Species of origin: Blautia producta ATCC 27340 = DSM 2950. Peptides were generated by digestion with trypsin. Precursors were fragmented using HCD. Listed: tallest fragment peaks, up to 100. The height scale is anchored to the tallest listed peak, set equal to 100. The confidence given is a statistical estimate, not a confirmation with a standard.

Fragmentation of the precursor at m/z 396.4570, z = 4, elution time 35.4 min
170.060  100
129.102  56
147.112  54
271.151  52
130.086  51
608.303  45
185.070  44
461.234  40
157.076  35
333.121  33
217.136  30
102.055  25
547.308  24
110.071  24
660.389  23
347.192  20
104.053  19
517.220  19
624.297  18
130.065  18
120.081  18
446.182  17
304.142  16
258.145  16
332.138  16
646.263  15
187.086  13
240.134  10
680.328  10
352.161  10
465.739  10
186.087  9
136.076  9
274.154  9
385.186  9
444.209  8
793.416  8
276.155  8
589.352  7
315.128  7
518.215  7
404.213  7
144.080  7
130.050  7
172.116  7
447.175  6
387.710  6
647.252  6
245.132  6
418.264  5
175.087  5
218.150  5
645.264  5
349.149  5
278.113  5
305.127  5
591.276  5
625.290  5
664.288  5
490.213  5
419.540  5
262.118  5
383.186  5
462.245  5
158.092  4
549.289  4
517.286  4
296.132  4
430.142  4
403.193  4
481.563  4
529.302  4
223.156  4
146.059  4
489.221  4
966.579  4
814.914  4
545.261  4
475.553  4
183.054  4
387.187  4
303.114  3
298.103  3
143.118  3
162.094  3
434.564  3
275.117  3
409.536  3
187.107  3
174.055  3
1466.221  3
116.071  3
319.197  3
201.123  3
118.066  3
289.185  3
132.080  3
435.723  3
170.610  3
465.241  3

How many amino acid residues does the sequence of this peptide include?
14 residues long.

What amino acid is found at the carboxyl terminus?
K, lysine.

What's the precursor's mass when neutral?
The value is 1581.799 Da, the product of (m/z − 1.00728) and 4.

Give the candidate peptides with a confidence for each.
1) RNPADVHIMTETAK (confidence 0.99)

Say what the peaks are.
immonium E 102.055; immonium M 104.053; immonium H 110.071; y(1)-H2O+ 129.102; y(1)-NH3+ 130.086; y(1)+ 147.112; y(2)-NH3+ 201.123; y(2)+ 218.150; b(2)+ 271.151; y(3)+ 319.197; int(DVH) 352.161; b(7)-NH3++ 387.187; y(8)++ 465.739; y(5)+ 549.289; y(11)++ 608.303; b(11)-NH3++ 624.297; y(6)+ 680.328; y(7)+ 793.416